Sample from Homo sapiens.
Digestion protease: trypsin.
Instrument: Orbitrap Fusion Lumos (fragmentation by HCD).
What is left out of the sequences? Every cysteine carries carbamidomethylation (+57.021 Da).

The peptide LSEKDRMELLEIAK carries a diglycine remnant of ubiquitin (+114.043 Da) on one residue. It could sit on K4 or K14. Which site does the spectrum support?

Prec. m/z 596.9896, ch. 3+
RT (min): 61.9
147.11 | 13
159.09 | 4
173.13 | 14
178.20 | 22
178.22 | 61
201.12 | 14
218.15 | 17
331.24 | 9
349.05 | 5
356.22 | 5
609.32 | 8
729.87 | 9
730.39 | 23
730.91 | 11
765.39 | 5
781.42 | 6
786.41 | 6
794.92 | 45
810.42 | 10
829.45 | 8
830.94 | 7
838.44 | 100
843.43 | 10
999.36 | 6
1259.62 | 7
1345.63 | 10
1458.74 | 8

There is a fit between y1 at 147.11, y2 at 218.15 and b6 at 843.43 and K4, and none between y1 at 147.11, y2 at 218.15 and b6 at 843.43 and K14. K4 bears the modification, and the peptide is LSEK[+114.0429]DRMELLEIAK.

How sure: 0.99
Fragment assignments: y1 147.11, a2 173.13, b2 201.12, y2 218.15, y3 331.24, ELL internal 356.22, b11 2+ 729.87, y11 2+ 730.39, b12 2+ 786.41, y12 2+ 794.92, y13-H2O 2+ 829.45, y13 2+ 838.44, b6 843.43, b11 1458.74